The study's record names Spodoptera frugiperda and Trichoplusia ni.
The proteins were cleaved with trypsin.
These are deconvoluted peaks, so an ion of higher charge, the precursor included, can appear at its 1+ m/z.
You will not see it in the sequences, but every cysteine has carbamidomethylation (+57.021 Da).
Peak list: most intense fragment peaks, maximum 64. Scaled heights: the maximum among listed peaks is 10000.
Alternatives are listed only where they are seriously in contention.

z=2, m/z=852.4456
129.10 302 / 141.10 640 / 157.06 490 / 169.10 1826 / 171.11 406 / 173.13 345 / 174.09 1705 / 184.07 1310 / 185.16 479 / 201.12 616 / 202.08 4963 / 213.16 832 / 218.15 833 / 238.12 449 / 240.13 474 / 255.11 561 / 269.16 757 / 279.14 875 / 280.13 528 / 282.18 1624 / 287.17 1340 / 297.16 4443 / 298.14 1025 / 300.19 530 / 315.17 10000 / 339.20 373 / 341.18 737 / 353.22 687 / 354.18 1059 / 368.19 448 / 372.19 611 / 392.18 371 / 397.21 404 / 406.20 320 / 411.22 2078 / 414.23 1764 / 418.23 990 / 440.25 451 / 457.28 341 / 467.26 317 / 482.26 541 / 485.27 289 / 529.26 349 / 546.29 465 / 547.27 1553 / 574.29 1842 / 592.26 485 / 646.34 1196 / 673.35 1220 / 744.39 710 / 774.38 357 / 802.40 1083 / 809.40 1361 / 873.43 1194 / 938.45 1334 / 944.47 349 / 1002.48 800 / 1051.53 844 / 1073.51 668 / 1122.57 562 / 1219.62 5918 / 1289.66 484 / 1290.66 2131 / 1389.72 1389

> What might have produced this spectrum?
NSIVAPAIEYVEAEAK
Estimated probability: 0.99
Next best: -

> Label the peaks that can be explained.
315.17 = b3 | 1219.62 = y11 | 202.08 = b2 | 297.16 = b3-H2O | 1290.66 = y12 | 411.22 = int(PAIE) | 574.29 = int(PAIEY) | 169.10 = int(AP) | 414.23 = b4 | 174.09 = a2 | 282.18 = int(PAI) | 547.27 = y5 | 1389.72 = y13 | 809.40 = y7 | 287.17 = a3 | 938.45 = y8 | 184.07 = b2-H2O | 673.35 = int(PAIEYV) | 646.34 = y6 | 298.14 = b3-NH3 | 418.23 = y4 | 1051.53 = y9 | 218.15 = y2 | 213.16 = int(IV) | 353.22 = int(APAI) | 141.10 = int(AP-CO) | 201.12 = y2-NH3 | 1122.57 = y10 | 300.19 = int(SIV) | 185.16 = int(IV-CO) | 240.13 = int(APA) | 171.11 = int(VA) | 397.21 = b4-NH3 | 392.18 = int(EYV) | 529.26 = y5-H2O | 457.28 = a5 | 406.20 = int(IEY) | 467.26 = b5-H2O | 129.10 = y1-H2O | 485.27 = b5

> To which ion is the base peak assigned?
The peak at m/z 315.17 is assigned to b3, which represents the first 3 residues (NSI), charge 1+.